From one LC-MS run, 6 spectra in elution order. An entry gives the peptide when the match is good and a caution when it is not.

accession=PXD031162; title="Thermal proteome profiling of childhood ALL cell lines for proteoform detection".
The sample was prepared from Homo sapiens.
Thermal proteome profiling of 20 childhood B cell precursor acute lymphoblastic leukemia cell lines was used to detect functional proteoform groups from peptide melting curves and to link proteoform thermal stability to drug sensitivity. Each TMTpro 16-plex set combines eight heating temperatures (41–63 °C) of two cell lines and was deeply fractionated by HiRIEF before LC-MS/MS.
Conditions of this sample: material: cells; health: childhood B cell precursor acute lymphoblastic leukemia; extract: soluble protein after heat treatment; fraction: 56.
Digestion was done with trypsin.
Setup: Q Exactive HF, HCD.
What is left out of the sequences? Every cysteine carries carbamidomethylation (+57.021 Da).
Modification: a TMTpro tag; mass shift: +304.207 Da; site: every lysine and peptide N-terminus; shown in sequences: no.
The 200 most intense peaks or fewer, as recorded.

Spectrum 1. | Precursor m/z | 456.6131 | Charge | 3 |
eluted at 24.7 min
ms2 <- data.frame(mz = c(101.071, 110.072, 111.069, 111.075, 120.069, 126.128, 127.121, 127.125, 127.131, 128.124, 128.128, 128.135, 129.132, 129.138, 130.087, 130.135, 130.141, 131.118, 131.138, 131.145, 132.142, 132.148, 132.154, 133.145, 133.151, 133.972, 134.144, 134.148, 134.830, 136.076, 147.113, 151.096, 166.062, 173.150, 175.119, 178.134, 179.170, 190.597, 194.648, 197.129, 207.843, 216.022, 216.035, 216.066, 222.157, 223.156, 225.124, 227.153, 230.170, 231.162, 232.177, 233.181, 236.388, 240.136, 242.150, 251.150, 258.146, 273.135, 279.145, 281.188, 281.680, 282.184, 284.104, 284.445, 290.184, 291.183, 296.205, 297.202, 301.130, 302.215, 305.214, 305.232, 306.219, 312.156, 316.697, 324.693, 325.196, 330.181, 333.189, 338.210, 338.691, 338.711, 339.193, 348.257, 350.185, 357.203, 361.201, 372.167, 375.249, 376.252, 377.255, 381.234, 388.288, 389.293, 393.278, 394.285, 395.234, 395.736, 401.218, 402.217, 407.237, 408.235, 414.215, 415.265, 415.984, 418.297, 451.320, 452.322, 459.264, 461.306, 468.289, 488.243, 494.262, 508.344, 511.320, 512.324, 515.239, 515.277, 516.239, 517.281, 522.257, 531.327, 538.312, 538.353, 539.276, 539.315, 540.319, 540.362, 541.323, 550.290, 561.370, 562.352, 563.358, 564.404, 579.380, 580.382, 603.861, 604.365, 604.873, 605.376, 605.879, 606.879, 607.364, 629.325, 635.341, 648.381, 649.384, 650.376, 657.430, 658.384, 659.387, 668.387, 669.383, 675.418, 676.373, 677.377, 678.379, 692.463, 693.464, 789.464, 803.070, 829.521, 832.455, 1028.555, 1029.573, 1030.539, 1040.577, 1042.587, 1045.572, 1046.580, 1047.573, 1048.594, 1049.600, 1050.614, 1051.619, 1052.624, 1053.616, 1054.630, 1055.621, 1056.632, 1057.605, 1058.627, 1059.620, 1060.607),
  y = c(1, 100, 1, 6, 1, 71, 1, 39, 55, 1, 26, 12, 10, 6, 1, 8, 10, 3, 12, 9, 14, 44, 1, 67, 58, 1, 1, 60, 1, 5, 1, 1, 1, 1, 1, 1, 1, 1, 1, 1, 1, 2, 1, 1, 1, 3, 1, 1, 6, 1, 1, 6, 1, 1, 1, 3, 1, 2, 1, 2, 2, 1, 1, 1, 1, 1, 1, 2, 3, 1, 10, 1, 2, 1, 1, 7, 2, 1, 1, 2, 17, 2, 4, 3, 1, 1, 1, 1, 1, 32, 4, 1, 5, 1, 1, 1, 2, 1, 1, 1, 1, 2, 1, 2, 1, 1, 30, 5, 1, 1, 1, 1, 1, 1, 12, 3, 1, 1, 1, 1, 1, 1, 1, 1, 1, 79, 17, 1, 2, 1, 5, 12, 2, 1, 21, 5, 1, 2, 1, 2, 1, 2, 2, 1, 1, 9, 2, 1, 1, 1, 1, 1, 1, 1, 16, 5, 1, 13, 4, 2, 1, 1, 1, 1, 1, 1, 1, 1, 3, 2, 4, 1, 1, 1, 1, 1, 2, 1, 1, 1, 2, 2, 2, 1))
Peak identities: [(110.072, "immonium H"), (539.315, "b2+"), (126.128, "reporter"), (133.145, "reporter"), (134.148, "reporter"), (133.151, "reporter"), (127.131, "reporter"), (132.148, "reporter"), (127.125, "reporter"), (376.252, "b1+"), (451.320, "y1+"), (128.128, "reporter"), (540.319, "b2+ isotope"), (338.691, "b3++"), (676.373, "b3+"), (132.142, "reporter"), (692.463, "y4+"), (511.320, "a2+"), (131.138, "reporter"), (128.135, "reporter"), (130.141, "reporter"), (129.132, "reporter"), (305.214, "tag ion"), (131.145, "reporter"), (648.381, "a3+"), (130.135, "reporter"), (129.138, "reporter"), (111.075, "immonium H isotope"), (452.322, "y1+ isotope"), (136.076, "immonium Y"), (677.377, "b3+ isotope"), (339.193, "b3++ isotope"), (693.464, "y4+ isotope"), (377.255, "b1+ isotope"), (301.130, "int YH"), (348.257, "a1+"), (512.324, "a2+ isotope"), (649.384, "a3+ isotope"), (273.135, "int YH-CO"), (541.323, "b2+ 2nd isotope"), (415.265, "y5++"), (306.219, "tag ion isotope"), (564.404, "y2+"), (829.521, "y5+"), (242.150, "int AGL"), (678.379, "b3+ 2nd isotope"), (132.154, "reporter"), (127.121, "reporter"), (134.144, "reporter"), (459.264, "b6++"), (372.167, "int YHA"), (128.124, "reporter")]
Match: AYHAGLK
Probability correct: 0.40
Lower-ranked matches: n/a
Precursor neutral mass: 1366.817 Da

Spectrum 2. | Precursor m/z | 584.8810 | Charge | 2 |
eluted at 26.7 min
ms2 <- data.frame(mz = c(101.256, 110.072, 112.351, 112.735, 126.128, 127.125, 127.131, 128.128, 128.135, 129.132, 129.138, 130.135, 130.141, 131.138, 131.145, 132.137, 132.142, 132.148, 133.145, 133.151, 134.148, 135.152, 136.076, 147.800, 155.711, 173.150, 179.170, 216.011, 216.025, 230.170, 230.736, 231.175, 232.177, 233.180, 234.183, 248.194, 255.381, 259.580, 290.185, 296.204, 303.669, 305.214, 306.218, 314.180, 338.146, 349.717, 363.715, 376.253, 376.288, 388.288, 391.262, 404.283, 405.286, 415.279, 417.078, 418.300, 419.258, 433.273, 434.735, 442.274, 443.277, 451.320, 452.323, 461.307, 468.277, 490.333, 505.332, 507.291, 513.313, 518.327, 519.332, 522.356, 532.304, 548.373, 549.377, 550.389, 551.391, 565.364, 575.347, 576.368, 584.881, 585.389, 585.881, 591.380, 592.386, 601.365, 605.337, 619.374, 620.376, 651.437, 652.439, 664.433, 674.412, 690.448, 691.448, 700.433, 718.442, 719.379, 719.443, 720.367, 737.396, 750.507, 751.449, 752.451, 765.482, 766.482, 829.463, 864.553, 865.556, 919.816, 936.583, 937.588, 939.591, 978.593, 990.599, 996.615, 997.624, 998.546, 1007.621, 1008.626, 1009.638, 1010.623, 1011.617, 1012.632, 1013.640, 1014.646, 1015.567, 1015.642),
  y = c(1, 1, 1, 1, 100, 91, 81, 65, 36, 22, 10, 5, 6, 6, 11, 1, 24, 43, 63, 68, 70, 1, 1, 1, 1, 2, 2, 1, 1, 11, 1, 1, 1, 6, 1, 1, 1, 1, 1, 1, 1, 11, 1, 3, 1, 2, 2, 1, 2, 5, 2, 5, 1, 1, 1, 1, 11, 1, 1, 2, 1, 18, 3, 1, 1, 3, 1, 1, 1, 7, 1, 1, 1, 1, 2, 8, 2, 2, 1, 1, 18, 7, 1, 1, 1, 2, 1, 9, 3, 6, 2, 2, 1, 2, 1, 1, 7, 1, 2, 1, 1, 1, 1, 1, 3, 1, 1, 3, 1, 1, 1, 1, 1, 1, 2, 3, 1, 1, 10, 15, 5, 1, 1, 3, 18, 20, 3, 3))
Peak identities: none
Match: not identified
Precursor neutral mass: 1167.747 Da

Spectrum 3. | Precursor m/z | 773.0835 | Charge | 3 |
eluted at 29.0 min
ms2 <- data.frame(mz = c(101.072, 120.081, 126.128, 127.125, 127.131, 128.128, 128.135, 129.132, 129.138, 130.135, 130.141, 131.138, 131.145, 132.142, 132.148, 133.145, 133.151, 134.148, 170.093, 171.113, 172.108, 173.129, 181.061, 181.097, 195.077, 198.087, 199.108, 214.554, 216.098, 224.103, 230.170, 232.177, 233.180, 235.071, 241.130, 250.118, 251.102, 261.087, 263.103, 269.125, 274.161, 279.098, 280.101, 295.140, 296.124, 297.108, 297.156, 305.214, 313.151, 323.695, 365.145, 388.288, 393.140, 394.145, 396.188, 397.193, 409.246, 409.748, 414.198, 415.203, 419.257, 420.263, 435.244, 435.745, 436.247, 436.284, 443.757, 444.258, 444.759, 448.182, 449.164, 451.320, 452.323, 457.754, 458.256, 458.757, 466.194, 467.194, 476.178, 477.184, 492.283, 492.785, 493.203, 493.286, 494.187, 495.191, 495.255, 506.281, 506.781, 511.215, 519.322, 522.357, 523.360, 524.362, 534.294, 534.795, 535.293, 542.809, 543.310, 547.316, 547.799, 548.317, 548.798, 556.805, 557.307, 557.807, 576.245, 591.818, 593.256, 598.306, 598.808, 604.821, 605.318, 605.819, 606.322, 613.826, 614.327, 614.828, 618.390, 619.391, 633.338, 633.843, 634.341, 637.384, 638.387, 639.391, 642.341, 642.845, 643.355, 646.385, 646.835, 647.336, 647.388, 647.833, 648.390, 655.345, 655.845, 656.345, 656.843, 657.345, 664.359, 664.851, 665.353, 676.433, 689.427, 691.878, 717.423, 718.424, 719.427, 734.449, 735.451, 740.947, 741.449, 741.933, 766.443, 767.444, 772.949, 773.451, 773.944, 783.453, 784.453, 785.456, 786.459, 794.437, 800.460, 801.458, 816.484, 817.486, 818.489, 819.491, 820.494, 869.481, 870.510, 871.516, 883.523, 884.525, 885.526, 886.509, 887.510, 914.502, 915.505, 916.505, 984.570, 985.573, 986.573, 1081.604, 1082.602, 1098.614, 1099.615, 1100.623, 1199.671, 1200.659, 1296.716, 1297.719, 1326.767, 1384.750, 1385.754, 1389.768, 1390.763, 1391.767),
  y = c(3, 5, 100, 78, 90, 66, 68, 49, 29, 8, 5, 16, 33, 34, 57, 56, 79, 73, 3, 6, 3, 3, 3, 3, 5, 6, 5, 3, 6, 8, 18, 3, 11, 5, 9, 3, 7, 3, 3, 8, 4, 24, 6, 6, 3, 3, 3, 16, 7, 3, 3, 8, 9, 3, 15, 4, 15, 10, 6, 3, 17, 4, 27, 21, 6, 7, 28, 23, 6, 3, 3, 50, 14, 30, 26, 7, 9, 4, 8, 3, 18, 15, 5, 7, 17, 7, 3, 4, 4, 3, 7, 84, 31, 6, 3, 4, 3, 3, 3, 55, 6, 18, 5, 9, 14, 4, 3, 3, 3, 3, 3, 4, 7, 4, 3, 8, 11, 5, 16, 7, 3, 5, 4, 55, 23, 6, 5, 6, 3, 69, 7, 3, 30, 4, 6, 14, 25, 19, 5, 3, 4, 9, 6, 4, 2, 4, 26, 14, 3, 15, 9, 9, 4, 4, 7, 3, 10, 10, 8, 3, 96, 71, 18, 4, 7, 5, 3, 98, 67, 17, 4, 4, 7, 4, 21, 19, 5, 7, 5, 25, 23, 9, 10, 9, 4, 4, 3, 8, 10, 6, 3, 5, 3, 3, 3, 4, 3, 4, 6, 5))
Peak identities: none
Match: none found
Precursor neutral mass: 2316.229 Da

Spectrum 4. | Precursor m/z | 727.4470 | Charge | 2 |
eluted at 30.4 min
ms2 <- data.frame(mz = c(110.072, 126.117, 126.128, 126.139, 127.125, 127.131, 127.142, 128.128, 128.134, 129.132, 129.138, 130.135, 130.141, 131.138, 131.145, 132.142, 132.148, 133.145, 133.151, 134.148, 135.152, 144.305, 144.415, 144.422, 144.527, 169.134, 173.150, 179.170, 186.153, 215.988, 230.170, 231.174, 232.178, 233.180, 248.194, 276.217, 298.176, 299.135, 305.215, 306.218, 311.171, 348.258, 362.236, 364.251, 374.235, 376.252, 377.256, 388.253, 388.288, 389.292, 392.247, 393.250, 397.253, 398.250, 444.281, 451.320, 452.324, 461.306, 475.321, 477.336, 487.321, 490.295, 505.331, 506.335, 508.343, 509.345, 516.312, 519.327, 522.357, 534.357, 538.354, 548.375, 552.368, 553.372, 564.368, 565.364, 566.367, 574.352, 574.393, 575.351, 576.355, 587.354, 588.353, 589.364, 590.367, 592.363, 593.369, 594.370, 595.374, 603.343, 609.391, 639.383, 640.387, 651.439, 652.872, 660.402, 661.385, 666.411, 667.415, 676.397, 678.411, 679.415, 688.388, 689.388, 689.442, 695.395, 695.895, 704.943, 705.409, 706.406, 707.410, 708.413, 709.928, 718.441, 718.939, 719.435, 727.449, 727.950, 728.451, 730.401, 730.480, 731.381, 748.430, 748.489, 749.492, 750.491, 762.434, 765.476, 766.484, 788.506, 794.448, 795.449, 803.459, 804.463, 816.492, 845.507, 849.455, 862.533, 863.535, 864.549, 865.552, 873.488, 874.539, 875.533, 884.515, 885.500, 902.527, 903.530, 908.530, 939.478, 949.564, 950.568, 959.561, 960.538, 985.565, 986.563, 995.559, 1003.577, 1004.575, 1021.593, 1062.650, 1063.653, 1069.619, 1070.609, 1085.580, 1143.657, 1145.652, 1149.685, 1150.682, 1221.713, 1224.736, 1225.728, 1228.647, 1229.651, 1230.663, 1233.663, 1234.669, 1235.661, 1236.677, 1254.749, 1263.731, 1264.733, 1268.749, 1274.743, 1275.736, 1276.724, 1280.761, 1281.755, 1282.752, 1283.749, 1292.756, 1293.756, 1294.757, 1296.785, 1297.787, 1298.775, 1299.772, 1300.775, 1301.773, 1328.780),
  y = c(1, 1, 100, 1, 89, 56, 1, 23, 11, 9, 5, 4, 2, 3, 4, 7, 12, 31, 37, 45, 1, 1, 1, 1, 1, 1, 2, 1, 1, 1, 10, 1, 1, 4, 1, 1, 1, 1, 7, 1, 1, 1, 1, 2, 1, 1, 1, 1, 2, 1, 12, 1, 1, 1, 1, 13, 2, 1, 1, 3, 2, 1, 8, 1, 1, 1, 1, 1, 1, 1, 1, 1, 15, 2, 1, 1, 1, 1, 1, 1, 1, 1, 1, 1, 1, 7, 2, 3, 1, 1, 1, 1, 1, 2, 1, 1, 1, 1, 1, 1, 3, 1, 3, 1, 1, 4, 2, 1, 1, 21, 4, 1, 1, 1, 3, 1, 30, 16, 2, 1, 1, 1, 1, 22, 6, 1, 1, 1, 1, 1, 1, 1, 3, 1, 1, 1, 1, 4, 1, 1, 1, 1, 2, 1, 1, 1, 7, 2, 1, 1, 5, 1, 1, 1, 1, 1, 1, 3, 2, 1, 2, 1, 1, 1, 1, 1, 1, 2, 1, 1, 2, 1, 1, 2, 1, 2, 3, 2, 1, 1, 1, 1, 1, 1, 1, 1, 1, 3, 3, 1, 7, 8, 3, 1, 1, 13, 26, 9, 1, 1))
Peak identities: none
Match: unassigned
Precursor neutral mass: 1452.879 Da

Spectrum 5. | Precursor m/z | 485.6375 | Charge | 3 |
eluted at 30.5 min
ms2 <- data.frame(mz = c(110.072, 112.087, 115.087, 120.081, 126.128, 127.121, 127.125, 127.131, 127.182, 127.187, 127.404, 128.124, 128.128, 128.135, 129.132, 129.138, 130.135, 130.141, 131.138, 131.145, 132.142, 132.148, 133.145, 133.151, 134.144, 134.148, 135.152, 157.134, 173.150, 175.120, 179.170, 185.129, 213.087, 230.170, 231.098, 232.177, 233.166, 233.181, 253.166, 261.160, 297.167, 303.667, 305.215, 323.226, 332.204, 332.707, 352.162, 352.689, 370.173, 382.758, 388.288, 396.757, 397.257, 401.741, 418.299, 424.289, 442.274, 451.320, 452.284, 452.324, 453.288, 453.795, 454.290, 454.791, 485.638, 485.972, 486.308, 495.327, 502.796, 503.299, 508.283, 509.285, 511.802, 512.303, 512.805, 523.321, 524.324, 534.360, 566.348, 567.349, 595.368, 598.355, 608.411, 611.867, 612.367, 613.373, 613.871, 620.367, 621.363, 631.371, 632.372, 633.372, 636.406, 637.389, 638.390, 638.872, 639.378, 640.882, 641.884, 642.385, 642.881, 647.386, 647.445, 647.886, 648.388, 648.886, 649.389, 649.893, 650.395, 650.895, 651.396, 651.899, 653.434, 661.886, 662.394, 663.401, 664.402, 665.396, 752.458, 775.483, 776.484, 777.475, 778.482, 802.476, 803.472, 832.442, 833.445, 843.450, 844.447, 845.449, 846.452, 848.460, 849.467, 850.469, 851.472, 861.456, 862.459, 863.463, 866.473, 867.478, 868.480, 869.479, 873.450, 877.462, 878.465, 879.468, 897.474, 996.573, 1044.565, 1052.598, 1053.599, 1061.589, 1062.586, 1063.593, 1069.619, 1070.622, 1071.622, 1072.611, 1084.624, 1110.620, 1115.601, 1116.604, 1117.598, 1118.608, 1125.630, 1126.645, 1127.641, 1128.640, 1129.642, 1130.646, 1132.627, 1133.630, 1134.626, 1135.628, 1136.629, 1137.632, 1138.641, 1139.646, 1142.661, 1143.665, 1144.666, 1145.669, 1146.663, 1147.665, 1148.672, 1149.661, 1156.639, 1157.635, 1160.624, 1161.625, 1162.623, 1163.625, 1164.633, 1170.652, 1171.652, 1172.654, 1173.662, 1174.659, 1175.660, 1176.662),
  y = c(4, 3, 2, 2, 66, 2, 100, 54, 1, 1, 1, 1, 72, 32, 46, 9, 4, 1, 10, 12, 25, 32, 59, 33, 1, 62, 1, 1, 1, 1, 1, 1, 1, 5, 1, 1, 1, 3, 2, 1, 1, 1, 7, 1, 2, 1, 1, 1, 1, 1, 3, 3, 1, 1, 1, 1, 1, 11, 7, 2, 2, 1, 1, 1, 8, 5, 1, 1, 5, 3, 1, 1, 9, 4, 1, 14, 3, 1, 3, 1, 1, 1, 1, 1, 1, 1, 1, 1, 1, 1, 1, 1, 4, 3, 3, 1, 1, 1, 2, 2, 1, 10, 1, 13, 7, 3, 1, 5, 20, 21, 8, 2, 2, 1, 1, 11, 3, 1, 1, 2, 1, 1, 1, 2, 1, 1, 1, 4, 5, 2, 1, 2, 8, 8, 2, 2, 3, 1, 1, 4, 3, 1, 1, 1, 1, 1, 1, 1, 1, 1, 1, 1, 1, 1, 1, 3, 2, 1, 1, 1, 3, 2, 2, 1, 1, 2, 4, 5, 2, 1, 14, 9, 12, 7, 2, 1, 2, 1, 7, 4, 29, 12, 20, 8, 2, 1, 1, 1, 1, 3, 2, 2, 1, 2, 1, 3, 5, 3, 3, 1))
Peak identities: [(127.125, "reporter"), (128.128, "reporter"), (126.128, "reporter"), (134.148, "reporter"), (133.145, "reporter"), (127.131, "reporter"), (129.132, "reporter"), (133.151, "reporter"), (128.135, "reporter"), (132.148, "reporter"), (132.142, "reporter"), (523.321, "b2+"), (131.145, "reporter"), (663.401, "y3+"), (451.320, "y1+"), (131.138, "reporter"), (129.138, "reporter"), (485.638, "p+++"), (305.215, "tag ion"), (452.284, "b1+"), (485.972, "p+++ isotope"), (502.796, "b6++"), (636.406, "b3+"), (130.135, "reporter"), (664.402, "y3+ isotope"), (524.324, "b2+ isotope"), (396.757, "b4++"), (566.348, "y2+"), (503.299, "b6++ isotope"), (112.087, "immonium R-NH3"), (775.483, "b4-NH3+"), (120.081, "immonium F"), (802.476, "y4-NH3+"), (452.324, "y1+ isotope"), (332.204, "y3++"), (127.121, "reporter"), (453.288, "b1+ isotope"), (424.289, "a1+"), (486.308, "p+++ 2nd isotope"), (130.141, "reporter"), (495.327, "a2+"), (397.257, "b4++ isotope"), (803.472, "y4-NH3+ isotope"), (332.707, "y3++ isotope"), (135.152, "reporter"), (401.741, "y4-NH3++"), (128.124, "reporter"), (608.411, "a3+"), (134.144, "reporter"), (567.349, "y2+ isotope"), (776.484, "b4-NH3+ isotope")]
Match: FAIRPDK
Probability correct: 0.80
Lower-ranked matches: n/a
Precursor neutral mass: 1453.891 Da

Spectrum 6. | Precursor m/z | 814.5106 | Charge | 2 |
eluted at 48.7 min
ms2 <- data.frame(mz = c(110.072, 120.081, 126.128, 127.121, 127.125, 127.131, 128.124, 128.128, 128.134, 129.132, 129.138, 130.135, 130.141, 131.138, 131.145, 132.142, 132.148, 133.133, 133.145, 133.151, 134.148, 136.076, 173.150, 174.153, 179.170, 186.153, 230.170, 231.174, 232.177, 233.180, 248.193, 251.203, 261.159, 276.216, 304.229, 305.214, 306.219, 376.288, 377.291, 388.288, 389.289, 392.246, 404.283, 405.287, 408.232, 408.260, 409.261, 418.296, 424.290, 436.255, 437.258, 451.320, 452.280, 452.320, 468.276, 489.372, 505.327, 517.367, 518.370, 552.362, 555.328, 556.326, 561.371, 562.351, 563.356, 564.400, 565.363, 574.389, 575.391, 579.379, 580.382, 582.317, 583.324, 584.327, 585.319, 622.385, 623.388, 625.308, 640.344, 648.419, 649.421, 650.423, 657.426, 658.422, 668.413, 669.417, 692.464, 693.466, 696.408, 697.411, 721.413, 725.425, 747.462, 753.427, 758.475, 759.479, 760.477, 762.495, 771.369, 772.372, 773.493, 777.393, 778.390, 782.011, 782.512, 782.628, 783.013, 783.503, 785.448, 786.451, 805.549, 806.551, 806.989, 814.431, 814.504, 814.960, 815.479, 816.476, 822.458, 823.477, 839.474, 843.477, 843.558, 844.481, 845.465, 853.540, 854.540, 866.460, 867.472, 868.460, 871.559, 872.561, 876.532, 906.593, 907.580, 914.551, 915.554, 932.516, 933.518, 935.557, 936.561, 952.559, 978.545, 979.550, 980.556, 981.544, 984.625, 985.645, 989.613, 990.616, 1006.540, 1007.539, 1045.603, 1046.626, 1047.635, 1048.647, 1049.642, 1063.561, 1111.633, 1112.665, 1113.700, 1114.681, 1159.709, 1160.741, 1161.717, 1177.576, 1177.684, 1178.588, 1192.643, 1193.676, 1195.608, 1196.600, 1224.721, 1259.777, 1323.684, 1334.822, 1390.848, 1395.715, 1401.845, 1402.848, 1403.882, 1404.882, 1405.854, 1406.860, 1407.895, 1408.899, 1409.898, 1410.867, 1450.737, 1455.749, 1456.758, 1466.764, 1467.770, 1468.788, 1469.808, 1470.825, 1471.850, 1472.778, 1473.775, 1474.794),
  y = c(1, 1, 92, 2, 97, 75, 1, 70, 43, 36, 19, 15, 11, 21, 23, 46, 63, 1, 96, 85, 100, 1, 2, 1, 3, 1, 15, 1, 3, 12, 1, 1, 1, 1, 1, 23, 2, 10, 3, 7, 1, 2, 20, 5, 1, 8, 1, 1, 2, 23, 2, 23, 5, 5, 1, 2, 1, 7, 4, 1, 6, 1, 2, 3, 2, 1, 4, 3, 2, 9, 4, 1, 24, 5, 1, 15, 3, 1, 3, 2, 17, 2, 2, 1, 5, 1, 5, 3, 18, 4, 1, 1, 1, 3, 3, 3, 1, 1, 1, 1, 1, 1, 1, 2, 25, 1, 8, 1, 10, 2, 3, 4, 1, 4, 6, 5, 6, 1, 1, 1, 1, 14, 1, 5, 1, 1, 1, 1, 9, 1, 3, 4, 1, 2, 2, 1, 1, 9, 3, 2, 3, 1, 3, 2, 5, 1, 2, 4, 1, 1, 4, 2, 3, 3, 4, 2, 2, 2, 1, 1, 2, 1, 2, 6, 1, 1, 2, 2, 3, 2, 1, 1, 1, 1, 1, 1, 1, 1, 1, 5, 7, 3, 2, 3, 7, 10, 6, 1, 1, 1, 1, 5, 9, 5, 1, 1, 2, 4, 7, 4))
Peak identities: none
Match: unidentified
Precursor neutral mass: 1627.007 Da
Seems to contain ions of: MFIFYGNK, 2+, precursor 814.46. Ions: y1+ 451.320, y2+ 565.363, b2+ 583.324, y3+ 622.385, b3+ 696.408, y4+ 785.448, b4+ 843.477, y5+ 932.516, b5+ 1006.540, y6+ 1045.603, b6+ 1063.561